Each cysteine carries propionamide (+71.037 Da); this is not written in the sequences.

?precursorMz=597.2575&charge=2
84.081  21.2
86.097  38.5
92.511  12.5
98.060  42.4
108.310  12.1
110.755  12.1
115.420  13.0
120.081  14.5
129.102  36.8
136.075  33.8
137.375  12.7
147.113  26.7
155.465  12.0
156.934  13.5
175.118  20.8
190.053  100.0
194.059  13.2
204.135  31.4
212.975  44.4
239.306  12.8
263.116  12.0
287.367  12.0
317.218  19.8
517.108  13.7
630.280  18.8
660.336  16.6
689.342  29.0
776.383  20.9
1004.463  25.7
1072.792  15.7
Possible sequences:
* (+42.01)-M(+15.99)NNSGADEIGK, near certain
Chemical formula: C46H76N14O21S; Calculated monoisotopic mass: 1192.5030 Da; Error: -2.2 ppm; Explained intensity: 49%; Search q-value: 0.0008; From protein: DAZ-associated protein 1 (DAZAP1, A0A3Q1M8V6); Position in protein: 148-158; Neutral mass: 1192.500 Da; Stretches of unproven order: G5-E8
Fragment assignments:
84.08  K-NH3 immonium
86.10  L/I immonium
129.10  y1-H2O
147.11  y1
190.05  b1
204.14  y2
317.22  y3
689.34  y7
776.38  y8
1004.46  y10

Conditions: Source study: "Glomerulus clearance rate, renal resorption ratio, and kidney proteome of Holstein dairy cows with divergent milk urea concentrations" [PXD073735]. Species: Bos taurus. Sample conditions: strain: German Holstein; material: kidney cortex and medulla; medium: total mixed ration, 15% crude protein. Proteolysis was carried out with trypsin. Measurements were performed with Q Exactive HF as the instrument.